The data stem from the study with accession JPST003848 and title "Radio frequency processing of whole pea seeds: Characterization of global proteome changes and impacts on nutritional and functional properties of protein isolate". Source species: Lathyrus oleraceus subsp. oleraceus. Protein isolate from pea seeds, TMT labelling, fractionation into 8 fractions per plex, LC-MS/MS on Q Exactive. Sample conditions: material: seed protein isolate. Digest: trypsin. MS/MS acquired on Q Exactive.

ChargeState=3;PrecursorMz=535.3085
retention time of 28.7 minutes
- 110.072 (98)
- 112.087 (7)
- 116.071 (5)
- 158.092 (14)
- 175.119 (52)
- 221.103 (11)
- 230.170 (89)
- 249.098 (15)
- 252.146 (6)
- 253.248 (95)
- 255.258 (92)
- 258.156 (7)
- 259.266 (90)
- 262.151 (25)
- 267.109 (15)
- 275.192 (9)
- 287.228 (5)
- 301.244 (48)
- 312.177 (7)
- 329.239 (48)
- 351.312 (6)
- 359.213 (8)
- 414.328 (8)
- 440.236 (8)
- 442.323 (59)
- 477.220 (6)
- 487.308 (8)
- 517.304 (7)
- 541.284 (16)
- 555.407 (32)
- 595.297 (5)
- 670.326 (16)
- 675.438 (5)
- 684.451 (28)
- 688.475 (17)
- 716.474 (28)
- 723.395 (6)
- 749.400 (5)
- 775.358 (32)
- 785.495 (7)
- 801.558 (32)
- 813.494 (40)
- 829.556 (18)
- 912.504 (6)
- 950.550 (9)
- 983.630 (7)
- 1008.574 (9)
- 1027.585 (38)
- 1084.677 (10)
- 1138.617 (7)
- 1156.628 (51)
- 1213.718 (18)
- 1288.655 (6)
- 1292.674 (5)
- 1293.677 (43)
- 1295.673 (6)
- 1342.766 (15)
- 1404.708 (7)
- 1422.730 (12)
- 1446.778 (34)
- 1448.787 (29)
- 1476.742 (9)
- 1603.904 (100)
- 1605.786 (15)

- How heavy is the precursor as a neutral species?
  M = (m/z − 1.00728) × 3 = 1602.904 Da.

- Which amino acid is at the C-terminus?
  Arginine (R)

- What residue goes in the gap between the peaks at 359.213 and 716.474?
  gap=357.261; residue=lysine (K) with a TMT 6/10/11-plex tag; residue mass=357.258

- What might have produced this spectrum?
  #1 (tmt)-EK(tmt)IPGTEQ(deam)SR (98%)

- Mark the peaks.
  112.087 = immonium R-NH3, 158.092 = y1-NH3, 175.119 = y1, 230.170 = intact tag, 262.151 = y2, 359.213 = b1, 688.475 = a2, 716.474 = b2, 775.358 = y7, 801.558 = a3, 829.556 = b3, 983.630 = b5, 1084.677 = b6, 1213.718 = b7, 1342.766 = b8, 1603.904 = p